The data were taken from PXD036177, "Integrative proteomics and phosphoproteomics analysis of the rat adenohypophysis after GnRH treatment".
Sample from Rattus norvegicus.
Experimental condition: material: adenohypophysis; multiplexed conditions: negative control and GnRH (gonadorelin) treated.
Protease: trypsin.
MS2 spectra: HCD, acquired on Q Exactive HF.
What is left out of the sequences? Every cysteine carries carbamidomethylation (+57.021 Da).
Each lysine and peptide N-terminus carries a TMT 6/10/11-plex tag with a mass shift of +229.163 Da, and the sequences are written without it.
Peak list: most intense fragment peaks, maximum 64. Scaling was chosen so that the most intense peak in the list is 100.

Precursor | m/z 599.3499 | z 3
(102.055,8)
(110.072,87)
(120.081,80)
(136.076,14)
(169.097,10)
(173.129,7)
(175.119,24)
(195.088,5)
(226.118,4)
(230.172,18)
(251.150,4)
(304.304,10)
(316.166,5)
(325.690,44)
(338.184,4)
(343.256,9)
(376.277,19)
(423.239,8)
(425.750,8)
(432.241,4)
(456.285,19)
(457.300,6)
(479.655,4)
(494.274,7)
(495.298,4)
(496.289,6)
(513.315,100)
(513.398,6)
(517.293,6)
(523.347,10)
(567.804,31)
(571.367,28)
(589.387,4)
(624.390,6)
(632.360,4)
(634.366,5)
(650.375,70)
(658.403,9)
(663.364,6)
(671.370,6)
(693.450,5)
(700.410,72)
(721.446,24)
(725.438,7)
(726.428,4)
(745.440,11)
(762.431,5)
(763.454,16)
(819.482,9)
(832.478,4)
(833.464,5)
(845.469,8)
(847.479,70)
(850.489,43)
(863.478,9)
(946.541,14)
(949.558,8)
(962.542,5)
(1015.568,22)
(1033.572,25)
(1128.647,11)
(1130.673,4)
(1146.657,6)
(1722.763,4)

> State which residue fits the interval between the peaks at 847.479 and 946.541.
That is a gap of 99.062, so it matches valine (V) (residue mass 99.068).

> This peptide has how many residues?
It contains 14 residues.

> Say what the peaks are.
  102.06 imm. E
  110.07 imm. H
  120.08 imm. F
  169.10 internal PA
  175.12 y1
  195.09 internal HG
  226.12 internal GPA
  230.17 tag ion
  251.15 internal LH
  325.69 y6++
  338.18 internal SLH
  343.26 b1
  425.75 y8++
  456.29 y4
  496.29 y5-NH3
  513.32 y5
  571.37 b3
  650.38 y6
  700.41 b4
  763.45 y7
  819.48 a5
  832.48 y8-H2O
  833.46 y8-NH3
  847.48 b5
  850.49 y8
  946.54 b6
  949.56 y9
  1015.57 b7-H2O
  1033.57 b7
  1128.65 b8-H2O
  1146.66 b8

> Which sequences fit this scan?
  LLDEFVSLHGPALR (0.99)
Likely also present: VNYGVTVLPTFK, 3+, precursor 599.36. Ions: y1 376.28, y2 523.35, y3 624.39, b4 663.36, y4 721.45, b5 762.43, b6 863.48